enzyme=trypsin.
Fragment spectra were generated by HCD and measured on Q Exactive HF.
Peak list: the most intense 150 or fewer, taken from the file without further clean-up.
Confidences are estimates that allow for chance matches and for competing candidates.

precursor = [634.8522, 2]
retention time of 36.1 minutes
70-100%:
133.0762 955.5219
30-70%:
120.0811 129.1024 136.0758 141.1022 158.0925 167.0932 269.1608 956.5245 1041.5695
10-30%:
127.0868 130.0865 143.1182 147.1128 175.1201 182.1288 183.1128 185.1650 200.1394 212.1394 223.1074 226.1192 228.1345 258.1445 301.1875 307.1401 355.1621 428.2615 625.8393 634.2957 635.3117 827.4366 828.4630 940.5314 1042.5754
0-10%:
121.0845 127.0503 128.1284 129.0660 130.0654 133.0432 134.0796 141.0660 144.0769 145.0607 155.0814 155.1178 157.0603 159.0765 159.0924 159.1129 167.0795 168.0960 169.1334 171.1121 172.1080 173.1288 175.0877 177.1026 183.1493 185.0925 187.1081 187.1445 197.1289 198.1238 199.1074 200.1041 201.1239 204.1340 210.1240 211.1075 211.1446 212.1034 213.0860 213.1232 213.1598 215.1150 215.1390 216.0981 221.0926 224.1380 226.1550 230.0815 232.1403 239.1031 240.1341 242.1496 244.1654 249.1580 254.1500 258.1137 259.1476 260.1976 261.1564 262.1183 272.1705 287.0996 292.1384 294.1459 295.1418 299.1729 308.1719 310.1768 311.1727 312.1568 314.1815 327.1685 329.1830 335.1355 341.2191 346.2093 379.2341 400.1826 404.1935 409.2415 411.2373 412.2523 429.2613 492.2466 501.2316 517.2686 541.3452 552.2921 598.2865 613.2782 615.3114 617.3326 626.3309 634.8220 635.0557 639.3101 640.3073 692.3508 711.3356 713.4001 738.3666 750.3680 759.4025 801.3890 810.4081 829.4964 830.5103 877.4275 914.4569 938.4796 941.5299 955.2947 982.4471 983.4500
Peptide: QVTIND(+57.02)LPVGR [90%]
Modifications: carbamidomethylation on D6 | Molecular formula: C54H93N17O18 | Precursor mass error: +1.1 ppm | Backbone bonds with an ion: 8 of 10 | Observed mass: 1267.690 Da | Order not fixed by the main ion series: Q1-V2, P8-V9
Ion assignments:
y_1-NH3	158.09
y_1	175.12
a_2	200.14
b_2-H2O	210.12
b_2-NH3	211.11
y_2-NH3	215.12
b_2	228.13
y_2	232.14
int. PVG	254.15
a_3	301.19
b_3-H2O	311.17
b_3-NH3	312.16
y_3-NH3	314.18
b_3	329.18
int. IND(+57.02)	400.18
y_4-NH3	411.24
y_4	428.26
y_4 13C	429.26
int. TIND(+57.02)	501.23
y_5	541.35
b_6-NH3	711.34
y_6	713.40
y_7-NH3	810.41
y_7	827.44
y_8	940.53
y_8 13C	941.53
y_9	1041.57
y_9 13C	1042.58